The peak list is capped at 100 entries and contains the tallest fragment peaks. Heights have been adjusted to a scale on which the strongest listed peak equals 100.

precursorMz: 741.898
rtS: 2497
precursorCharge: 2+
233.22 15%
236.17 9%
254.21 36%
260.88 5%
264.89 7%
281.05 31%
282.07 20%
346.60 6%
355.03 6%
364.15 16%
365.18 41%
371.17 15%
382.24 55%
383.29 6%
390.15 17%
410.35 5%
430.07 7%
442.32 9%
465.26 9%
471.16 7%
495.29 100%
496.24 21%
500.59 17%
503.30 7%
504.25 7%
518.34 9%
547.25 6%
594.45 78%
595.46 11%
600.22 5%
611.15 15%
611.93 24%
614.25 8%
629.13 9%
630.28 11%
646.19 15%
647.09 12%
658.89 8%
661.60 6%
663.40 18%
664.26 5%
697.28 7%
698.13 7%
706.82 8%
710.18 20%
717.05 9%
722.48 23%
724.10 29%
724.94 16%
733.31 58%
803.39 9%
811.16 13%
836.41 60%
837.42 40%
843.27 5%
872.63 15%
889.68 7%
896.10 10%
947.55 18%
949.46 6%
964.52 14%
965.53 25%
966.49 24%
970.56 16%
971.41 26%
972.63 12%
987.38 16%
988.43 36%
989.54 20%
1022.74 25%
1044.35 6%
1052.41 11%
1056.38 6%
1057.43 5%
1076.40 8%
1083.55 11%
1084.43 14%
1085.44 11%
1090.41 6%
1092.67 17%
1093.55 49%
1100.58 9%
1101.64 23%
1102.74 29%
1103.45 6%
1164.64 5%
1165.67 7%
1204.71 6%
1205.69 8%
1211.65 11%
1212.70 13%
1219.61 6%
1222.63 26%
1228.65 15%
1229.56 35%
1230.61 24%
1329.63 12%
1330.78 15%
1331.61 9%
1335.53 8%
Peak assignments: 254.21 is y2 +TK[Label:13C(6)], 496.24 is y4 +LE, 837.42 is y7 +NQV, 965.53 is y8 +Q, 1093.55 is y9 +Q, 547.25 is y9 2+, 1222.63 is y10 +E, 611.93 is y10 2+, 390.15 is b3 +FLE, 518.34 is b4 +Q, 646.19 is b5 +Q, 987.38 is b8 +NQV, 1100.58 is b9 +L, 1229.56 is b10 +E, 236.17 is y2-H2O, 365.18 is y3-H2O, 1204.71 is y10-H2O, 1083.55 is b9-NH3, 1211.65 is b10-H2O, 233.22 is a2, 733.31 is p-H2O 2+, 1230.61 is b10 iso1
Top candidate: FLEQQNQVLETK[Label:13C(6)]
Est. probability: 99%
Mods: a heavy SILAC label on K12
Calculated mass: 1481.7821 Da
Explained intensity: 30%
Protein match: Keratin, type II cytoskeletal 72 (Krt72, Q6IME9)
Protein positions: 154-165
Measured neutral mass: 1481.781 Da
Residues whose order the peaks leave open: F1-L2, N6-V8, T11-K12

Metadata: The material is from Mus musculus. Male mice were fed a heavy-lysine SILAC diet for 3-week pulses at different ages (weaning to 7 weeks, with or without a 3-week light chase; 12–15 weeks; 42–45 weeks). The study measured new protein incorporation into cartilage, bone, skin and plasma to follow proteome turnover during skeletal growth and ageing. Bone/cartilage: DTT/IAA, 4 M GuHCl, trypsin; plasma and cryomilled skin: urea/SDS extraction, methanol/chloroform precipitation, trypsin; C18 SPE. Nano-LC (50 cm EASY-Spray, 60 min gradient) on Orbitrap Fusion Lumos or Q Exactive HF. Sample details: treatment: pulsed SILAC heavy lysine diet. Protein digestion was performed with trypsin. The spectra were recorded with CID fragmentation. Fragments were measured at unit resolution, so match them within 0.5 m/z.